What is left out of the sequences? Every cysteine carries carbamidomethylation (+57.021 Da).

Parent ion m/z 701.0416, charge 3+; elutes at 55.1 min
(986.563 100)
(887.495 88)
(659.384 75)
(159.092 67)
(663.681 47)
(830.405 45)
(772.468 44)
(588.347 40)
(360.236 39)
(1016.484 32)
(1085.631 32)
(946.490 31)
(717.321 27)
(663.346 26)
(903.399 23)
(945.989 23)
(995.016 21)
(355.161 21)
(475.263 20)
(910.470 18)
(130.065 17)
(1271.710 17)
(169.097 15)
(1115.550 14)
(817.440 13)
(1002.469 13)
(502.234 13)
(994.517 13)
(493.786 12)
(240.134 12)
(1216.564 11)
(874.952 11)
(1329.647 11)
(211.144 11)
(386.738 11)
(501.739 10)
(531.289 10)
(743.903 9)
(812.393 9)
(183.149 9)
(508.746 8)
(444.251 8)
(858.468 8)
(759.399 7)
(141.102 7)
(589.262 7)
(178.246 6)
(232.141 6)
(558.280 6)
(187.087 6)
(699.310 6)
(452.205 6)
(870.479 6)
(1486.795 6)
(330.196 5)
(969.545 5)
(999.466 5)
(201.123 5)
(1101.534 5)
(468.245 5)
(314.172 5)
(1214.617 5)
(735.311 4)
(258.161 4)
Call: PAADFSQWVVDIALDGRLK (probable); or PAADFSQWVVDILADGRLK (unlikely)
Formula: C96H149N25O28
Precursor mass error: +1.2 ppm
Explained intensity: 28%
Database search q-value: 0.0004
Measured neutral mass: 2100.103 Da
Specificity: one end was not made by the enzyme
Peaks accounted for, taking the likeliest candidate: 141.102 (a(2)), 159.092 (W immonium), 169.097 (b(2)), 240.134 (b(3)), 314.172 (int(VVD)), 355.161 (b(4)), 386.738 (y(7)++), 502.234 (b(5)), 588.347 (y(5)), 589.262 (b(6)), 699.310 (b(7)-H2O), 717.321 (b(7)), 772.468 (y(7)), 903.399 (b(8)), 1002.469 (b(9)), 1101.534 (b(10)), 1216.564 (b(11)), 1329.647 (b(12))

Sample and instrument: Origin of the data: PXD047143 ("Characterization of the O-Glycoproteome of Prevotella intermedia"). The sample originates from Prevotella intermedia ATCC 25611 = DSM 20706. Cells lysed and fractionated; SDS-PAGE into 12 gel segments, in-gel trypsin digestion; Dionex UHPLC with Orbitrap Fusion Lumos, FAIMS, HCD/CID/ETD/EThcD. Sample details: strain: ATCC 25611. The digest was prepared with trypsin. Mass spectrometer: Orbitrap Fusion Lumos. Fragmentation method: HCD.